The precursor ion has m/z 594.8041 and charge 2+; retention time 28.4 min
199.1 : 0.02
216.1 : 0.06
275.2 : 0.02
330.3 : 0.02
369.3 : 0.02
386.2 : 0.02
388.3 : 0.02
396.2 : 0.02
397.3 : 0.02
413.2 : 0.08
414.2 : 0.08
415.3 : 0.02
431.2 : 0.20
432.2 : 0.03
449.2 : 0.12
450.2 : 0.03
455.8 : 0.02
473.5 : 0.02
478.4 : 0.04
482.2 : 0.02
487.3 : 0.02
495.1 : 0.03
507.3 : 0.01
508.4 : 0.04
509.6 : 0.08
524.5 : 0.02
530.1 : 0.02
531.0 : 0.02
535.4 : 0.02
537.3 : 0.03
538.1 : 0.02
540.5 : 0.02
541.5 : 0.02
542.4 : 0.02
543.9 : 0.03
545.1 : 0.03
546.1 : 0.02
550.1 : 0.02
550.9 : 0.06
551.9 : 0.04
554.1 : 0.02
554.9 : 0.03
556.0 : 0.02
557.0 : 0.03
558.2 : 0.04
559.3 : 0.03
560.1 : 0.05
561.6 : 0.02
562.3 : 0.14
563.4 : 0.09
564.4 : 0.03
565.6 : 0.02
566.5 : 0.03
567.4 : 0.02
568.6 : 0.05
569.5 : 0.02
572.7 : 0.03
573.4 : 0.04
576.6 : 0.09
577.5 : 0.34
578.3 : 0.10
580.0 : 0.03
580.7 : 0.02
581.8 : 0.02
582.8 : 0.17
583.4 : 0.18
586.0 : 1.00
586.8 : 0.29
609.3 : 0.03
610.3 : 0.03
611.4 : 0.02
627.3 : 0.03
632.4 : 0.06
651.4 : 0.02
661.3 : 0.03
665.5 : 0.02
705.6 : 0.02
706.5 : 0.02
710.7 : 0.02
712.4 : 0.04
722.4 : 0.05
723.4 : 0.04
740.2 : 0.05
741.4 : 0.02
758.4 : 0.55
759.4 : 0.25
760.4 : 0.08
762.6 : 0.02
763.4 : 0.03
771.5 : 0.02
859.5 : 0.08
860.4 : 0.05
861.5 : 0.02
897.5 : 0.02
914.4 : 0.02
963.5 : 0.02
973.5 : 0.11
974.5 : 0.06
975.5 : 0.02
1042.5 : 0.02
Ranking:
1. TNNTPVLC[Propionamide]QK, 90%
Modified residues: propionamide on C8
Molecular formula: C49H85N15O17S
Theoretical neutral mass: 1187.5969 Da
Error: -2.7 ppm
Precursor neutral mass: 1187.594 Da
Stretches of unproven order: T1-N2, Q9-K10
Ion assignments:
586.0	prec-H2O^2+
758.4	y6
759.4	y6 isotope
431.2	b4
562.3	y4
449.2	y3
973.5	y8
414.2	b4-NH3
859.5	y7
413.2	b4-H2O
974.5	y8 isotope
216.1	b2
722.4	b7-H2O
860.4	y7 isotope
712.4	a7
609.3	b6-H2O
627.3	b6
661.3	y5
450.2	y3 isotope
275.2	y2
330.3	b3
415.3	b4-NH3 isotope

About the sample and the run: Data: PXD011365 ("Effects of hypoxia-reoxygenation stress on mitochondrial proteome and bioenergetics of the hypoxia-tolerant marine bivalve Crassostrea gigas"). Derived from Magallana gigas. Experimental condition: material: gill mitochondria; extract: phosphoprotein-enriched mitochondrial proteins. The protease here was trypsin. Fragment ions were generated by CID. The fragment scans are low resolution (about ±0.5 m/z).